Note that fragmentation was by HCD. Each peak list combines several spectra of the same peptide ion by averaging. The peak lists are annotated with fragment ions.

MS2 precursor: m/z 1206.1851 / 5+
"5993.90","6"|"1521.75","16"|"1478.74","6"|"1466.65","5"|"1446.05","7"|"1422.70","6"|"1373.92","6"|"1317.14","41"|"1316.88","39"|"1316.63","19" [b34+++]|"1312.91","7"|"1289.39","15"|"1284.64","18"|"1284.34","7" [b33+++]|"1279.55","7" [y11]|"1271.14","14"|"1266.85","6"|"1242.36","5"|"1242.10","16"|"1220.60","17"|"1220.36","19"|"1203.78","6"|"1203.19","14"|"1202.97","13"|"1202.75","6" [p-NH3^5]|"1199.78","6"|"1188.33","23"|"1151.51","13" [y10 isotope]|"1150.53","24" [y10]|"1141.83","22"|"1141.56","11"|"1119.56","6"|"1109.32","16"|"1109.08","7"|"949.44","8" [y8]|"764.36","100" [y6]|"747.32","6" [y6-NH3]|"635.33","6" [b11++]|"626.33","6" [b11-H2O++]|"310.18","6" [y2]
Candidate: GQPREPQVYTLPPSREEM[Oxidation]TKNQVSLTC[Carbamidomethyl]LVKGFYPSDIAVEWESNGQPENNYK
Estimated probability: 0.35
Alternative assignments: GQPREPQVYTLPPSREEMTKNQVSLTC[Carbamidomethyl]LVKGFYPSDIAVEW[Oxidation]ESNGQPENNYK (prob. 0.15)
Positional isomers that this scan does not fully resolve.